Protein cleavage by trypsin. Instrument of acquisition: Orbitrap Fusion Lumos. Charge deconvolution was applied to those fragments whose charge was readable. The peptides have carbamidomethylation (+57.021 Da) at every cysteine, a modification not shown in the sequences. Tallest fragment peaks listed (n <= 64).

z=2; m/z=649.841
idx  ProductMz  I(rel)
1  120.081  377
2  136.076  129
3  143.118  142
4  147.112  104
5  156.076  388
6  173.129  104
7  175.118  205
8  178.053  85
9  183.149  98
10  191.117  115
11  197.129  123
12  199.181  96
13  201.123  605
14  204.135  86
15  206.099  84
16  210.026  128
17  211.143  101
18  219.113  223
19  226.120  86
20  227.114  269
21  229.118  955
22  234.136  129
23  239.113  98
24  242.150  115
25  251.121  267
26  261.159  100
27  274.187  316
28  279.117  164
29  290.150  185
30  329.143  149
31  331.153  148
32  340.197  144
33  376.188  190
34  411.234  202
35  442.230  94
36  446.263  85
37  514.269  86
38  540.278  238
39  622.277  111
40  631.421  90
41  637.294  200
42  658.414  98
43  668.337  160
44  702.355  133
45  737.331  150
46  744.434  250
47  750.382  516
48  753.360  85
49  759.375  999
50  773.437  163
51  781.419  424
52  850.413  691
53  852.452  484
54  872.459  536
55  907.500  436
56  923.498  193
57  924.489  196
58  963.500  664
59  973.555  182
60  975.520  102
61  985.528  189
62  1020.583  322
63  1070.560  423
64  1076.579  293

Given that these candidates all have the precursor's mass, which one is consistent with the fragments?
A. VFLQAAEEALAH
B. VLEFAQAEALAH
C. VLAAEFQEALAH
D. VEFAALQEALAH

D, VEFAALQEALAH.

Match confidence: 99%
Ion assignments: 120.081 imm F, 156.076 y1, 201.123 a2, 227.114 y2, 229.118 b2, 290.150 internal FAA, 329.143 internal QEA, 340.197 y3, 376.188 b3, 411.234 y4, 442.230 internal ALQE, 540.278 y5, 668.337 y6, 781.419 y7, 852.452 y8, 923.498 y9, 1070.560 y10